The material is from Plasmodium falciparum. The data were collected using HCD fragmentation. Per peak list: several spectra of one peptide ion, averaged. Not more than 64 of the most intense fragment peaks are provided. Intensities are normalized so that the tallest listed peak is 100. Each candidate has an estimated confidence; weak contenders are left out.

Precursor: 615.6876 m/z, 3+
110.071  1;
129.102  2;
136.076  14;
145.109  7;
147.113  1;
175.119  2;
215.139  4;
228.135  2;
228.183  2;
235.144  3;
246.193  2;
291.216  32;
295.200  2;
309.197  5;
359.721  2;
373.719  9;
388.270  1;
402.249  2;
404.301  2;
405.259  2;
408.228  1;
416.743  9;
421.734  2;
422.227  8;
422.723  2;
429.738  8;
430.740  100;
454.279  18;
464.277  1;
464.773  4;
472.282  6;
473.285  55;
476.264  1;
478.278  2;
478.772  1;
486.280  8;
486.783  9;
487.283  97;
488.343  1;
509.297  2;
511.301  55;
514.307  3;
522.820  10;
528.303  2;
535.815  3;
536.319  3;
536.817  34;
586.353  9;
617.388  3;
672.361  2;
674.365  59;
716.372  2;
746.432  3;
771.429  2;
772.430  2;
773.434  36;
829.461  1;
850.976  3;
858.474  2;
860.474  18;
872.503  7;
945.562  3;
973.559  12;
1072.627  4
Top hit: [iTRAQ4plex]-AK[iTRAQ4plex]EENLVVYGYK[iTRAQ4plex]
Chance of being right: 0.99
Formula: C77[13C]9H137N18[15N]3O23; Calculated monoisotopic mass: 1844.0409 Da; Cleavages seen: 10 of 11; Order not shown by the fragments: A1-K2
Assigned peaks:
| m/z | ion |
|---|---|
| 136.076 | imm. Y |
| 145.109 | tag ion |
| 228.135 | int NL |
| 291.216 | y1 |
| 309.197 | b3^2 |
| 373.719 | b4^2 |
| 402.249 | int K[iTRAQ4plex]E |
| 421.734 | b5-H2O^2 |
| 422.227 | b5-NH3^2 |
| 422.723 | b5-NH3^2 13C |
| 430.740 | b5^2 |
| 454.279 | y2 |
| 478.278 | b6-H2O^2 |
| 478.772 | b6-NH3^2 |
| 487.283 | b6^2 |
| 488.343 | b2 |
| 511.301 | y3 |
| 528.303 | b7-NH3^2 |
| 536.817 | b7^2 |
| 586.353 | b8^2 |
| 617.388 | b3 |
| 674.365 | y4 |
| 746.432 | b4 |
| 773.434 | y5 |
| 860.474 | b5 |
| 872.503 | y6 |
| 945.562 | a6 |
| 973.559 | b6 |
| 1072.627 | b7 |